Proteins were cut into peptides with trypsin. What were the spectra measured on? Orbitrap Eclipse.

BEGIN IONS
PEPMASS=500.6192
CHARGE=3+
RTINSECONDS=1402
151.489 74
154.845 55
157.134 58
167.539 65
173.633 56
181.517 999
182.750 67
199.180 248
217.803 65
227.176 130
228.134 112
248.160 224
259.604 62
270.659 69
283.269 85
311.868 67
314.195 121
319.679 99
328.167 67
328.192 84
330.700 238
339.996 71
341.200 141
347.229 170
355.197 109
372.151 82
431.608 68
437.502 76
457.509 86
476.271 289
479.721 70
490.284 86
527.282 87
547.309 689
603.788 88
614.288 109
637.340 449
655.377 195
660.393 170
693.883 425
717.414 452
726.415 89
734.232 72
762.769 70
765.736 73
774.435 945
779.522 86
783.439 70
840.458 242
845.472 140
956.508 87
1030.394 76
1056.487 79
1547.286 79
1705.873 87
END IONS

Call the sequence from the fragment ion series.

At charge 3+, a precursor m/z of 500.6192 gives a neutral mass of 1498.836 Da.

y ladder from the C-terminus, baseline water + proton = 19.018:
y2 248.160: +229.142 = maybe K + T; order not shown
y3 347.229: +99.069 = V
y4 476.271: +129.042 = E
y5 547.309: +71.038 = A
y6 660.393: +113.084 = L/I
y7 717.414: +57.021 = G
y8 774.435: +57.021 = G
y9 845.472: +71.037 = A
Between the last y ion and the whole peptide (MH+): 654.37 = a gap that this step does not resolve

b ions, from the N-terminus, starting at a proton (1.007):
b2 227.176: +226.169 = maybe L/I + L/I
b(n) 655.377: +428.201 = a gap that this step does not resolve
b(n) 726.415: +71.038 = A
b(n) 783.439: +57.024 = G
b(n) 840.458: +57.019 = G

These singly charged ions give only part of the sequence: <226.169><428.201>AGGLAEV<229.142>. Leu and Ile weigh the same, so both are written L.

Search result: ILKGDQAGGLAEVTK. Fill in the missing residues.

- IL: calculated 226.168, observed 226.169
- KGDQ: calculated 428.202, observed 428.201
- TK: calculated 229.143, observed 229.142
Total: 1498.836 Da calculated, 1498.836 Da from the precursor.

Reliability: 99%
Peak annotations:
- 774.435: y8
- 547.309: y5
- 717.414: y7
- 637.340: y13++
- 693.883: y14++
- 476.271: y4
- 199.180: a2
- 840.458: b9
- 330.700: y6++
- 248.160: y2
- 655.377: b6
- 347.229: y3
- 660.393: y6
- 845.472: y9
- 227.176: b2
- 228.134: int(GGL)
- 355.197: b7-NH3++
- 319.679: b6-NH3++
- 726.415: b7
- 956.508: y10-NH3
- 328.192: b6++
- 372.151: int(GDQA)
- 783.439: b8